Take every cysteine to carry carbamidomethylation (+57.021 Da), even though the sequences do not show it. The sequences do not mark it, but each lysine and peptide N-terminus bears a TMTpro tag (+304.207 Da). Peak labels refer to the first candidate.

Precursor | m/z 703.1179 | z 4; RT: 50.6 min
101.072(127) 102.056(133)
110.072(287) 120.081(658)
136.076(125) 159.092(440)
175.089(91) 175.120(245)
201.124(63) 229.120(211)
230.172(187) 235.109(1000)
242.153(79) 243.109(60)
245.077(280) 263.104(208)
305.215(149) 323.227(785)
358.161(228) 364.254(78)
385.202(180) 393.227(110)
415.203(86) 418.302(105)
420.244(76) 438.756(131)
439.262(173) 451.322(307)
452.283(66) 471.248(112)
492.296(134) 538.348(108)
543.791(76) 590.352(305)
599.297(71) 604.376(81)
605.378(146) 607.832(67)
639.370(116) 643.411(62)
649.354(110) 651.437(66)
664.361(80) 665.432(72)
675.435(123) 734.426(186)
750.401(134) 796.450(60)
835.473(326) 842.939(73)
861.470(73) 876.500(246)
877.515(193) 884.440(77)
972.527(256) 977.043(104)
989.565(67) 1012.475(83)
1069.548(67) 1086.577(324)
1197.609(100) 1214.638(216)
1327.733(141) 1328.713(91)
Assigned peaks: 175.120 -> y1 | 393.227 -> y3 | 492.296 -> y4 | 605.378 -> y5 | 734.426 -> y6 | 835.473 -> y7 | 972.527 -> y8 | 1086.577 -> y9 | 543.791 -> y9(2+) | 1214.638 -> y10 | 1327.733 -> y11 | 664.361 -> y11(2+) | 842.939 -> y14(2+) | 420.244 -> b1 | 884.440 -> b5 | 1069.548 -> y9-NH3 | 1197.609 -> y10-NH3 | 358.161 -> internal IDE | 471.248 -> internal IDEI | 101.072 -> immonium Q | 102.056 -> immonium E | 110.072 -> immonium H | 120.081 -> immonium F | 305.215 -> whole tag
Suggested sequence: DFTSEQIDEILQNHTEIVFAR
Est. probability: 0.99
Intensity explained: 39% | Neutral mass: 2808.442 Da | Stretches of unproven order: F2-E5, Q6-I7, D8-I10, F19-A20

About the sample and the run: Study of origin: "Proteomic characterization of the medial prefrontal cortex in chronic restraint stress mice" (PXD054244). The sample analysed here came from Mus musculus. Sample details: material: medial prefrontal cortex. Peptides were generated by digestion with trypsin. The measurements were made on Orbitrap Fusion Lumos.